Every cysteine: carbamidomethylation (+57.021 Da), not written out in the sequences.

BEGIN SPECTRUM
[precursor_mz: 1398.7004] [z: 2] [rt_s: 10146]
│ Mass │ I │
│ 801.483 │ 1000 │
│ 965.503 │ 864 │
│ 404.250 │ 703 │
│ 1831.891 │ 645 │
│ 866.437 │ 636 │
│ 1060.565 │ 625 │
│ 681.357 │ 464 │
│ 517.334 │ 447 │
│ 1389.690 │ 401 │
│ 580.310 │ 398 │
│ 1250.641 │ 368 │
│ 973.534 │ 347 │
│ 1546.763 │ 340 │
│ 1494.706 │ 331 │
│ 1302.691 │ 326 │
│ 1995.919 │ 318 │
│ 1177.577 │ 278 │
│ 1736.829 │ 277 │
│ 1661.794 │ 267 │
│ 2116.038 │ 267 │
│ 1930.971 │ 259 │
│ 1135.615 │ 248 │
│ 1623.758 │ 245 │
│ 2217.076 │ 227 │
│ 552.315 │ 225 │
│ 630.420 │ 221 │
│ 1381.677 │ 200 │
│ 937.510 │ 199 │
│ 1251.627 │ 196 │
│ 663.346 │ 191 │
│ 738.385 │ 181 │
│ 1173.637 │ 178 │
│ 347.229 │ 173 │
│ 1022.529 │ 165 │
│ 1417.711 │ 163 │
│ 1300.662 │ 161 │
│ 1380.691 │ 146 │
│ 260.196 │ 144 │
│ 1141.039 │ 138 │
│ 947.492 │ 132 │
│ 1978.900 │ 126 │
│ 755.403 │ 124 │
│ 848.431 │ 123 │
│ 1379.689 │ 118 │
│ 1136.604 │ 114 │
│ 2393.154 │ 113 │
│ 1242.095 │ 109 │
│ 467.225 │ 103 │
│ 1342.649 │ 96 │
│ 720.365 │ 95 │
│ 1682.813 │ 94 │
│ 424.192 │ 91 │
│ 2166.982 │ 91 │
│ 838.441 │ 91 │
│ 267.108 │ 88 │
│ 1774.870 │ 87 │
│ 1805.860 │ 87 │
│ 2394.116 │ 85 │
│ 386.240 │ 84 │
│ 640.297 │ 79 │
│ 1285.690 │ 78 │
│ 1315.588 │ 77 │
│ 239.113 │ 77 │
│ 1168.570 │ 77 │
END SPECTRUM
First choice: ISLEHTGQVGLDEDEISGDGNLLGSIK [near certain, 99%]
Calculated mass: 2795.3825 Da
Error: +1.3 ppm
Matched intensity: 91%
Bonds covered: 21 of 26
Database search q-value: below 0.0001
Species: Danio rerio
Explained peaks: {"239.113": "internal-HT", "260.196": "y2", "267.108": "internal-EH", "347.229": "y3", "386.240": "y4-H2O", "404.250": "y4", "424.192": "internal-HTGQ", "467.225": "internal-SLEH", "517.334": "y5", "552.315": "a5", "580.310": "b5", "630.420": "y6", "663.346": "b6-H2O", "681.357": "b6", "720.365": "b7-H2O", "738.385": "b7", "801.483": "y8", "838.441": "a8", "848.431": "b8-H2O", "866.437": "b8", "937.510": "a9", "947.492": "b9-H2O", "965.503": "b9", "973.534": "y10", "1022.529": "b10", "1060.565": "y11", "1135.615": "b11", "1168.570": "y23-H2O²⁺", "1173.637": "y12", "1177.577": "y23²⁺", "1242.095": "y24²⁺", "1250.641": "b12", "1302.691": "y13", "1379.689": "b13", "1380.691": "b13 13C", "1389.690": "precursor-H2O²⁺", "1417.711": "y14", "1494.706": "b14", "1546.763": "y15", "1623.758": "b15", "1661.794": "y16", "1736.829": "b16", "1774.870": "y17", "1805.860": "b17-H2O", "1831.891": "y18", "1930.971": "y19", "1978.900": "b19-NH3", "1995.919": "b19", "2116.038": "y21", "2166.982": "b21", "2217.076": "y22", "2393.154": "b23"}

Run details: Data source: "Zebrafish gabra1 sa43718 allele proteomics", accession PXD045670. Organism(s): Danio rerio. Proteomics of whole brain homogenates from zebrafish larvae carrying the gabra1 sa43718 nonsense allele compared with wildtype siblings. Pools of nine brains per genotype with two biological replicates were analysed to find proteins with abnormal expression after loss of gabra1 function. Experimental condition: material: whole brain homogenate. The proteins had been digested by trypsin. Which instrument? Q Exactive.